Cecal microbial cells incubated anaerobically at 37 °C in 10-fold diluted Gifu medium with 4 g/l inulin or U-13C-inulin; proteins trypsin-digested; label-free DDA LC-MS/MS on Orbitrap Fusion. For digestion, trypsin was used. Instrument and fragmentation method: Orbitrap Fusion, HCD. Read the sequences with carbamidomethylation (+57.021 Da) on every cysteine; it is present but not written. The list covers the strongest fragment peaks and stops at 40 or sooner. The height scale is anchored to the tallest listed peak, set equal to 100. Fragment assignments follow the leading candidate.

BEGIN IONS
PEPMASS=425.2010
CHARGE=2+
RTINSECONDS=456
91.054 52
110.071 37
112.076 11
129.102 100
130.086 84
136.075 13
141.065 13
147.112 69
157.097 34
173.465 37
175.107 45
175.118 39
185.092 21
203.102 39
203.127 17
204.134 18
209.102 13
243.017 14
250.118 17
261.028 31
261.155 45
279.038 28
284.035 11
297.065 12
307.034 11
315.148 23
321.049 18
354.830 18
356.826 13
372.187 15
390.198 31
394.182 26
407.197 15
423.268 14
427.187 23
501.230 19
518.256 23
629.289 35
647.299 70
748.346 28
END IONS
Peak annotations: y1-H2O (129.102) | y1-NH3 (130.086) | y1 (147.112) | a2 (175.107) | b2-H2O (185.092) | b2 (203.102) | y2 (204.134) | y3 (261.155) | y6-H2O++ (315.148) | y4-H2O (372.187) | y4 (390.198) | y5-NH3 (501.230) | y5 (518.256) | y6-H2O (629.289) | y6 (647.299) | y7 (748.346)
Rank 1: TTEQEGGK
Conf.: near certain
PTMs: none
Calculated monoisotopic mass: 848.3876 Da
Error: -0.2 ppm
Residues whose order the peaks leave open: none